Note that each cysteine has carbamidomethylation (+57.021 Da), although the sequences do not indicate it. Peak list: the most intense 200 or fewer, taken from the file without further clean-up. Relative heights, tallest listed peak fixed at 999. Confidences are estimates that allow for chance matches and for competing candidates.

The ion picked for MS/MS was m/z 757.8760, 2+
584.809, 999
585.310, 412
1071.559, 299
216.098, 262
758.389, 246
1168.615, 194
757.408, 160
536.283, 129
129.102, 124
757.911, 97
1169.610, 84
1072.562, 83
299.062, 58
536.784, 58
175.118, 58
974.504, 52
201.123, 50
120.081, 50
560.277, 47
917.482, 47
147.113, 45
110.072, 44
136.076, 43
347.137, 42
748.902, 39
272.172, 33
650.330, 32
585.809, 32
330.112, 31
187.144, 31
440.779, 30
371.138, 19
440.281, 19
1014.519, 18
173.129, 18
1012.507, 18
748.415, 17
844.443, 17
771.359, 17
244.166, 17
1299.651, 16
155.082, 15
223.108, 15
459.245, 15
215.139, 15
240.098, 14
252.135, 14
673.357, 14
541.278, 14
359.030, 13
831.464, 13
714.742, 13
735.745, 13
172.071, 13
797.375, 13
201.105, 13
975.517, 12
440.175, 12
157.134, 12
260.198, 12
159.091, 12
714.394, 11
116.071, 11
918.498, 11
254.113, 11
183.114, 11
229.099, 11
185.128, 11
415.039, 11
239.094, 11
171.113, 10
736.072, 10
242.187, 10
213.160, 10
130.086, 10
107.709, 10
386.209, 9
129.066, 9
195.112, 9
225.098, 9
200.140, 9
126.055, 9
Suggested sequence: TNMPPGPFISSNPR [0.99]
Bond coverage: 10 of 13; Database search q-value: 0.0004; Measured neutral mass: 1513.737 Da
Annotation:
m/z 120.081: Imm-F
m/z 155.082: internal PG
m/z 173.129: internal IS-CO
m/z 175.118: y1
m/z 183.114: internal IS-H2O
m/z 195.112: internal PP
m/z 201.105: internal MP-CO
m/z 201.123: internal IS
m/z 216.098: b2
m/z 229.099: internal MP
m/z 252.135: internal PPG
m/z 272.172: y2
m/z 330.112: b3-NH3
m/z 347.137: b3
m/z 386.209: y3
m/z 459.245: y8^2
m/z 536.283: y10^2
m/z 536.784: y10^2 iso1
m/z 560.277: y5
m/z 584.809: y11^2
m/z 585.310: y11^2 iso1
m/z 585.809: y11^2 iso2
m/z 650.330: y12^2
m/z 673.357: y6
m/z 917.482: y8
m/z 974.504: y9
m/z 1071.559: y10
m/z 1072.562: y10 iso1
m/z 1168.615: y11
m/z 1169.610: y11 iso1
m/z 1299.651: y12

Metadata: Protease used: trypsin. The spectra were recorded on Q Exactive HF.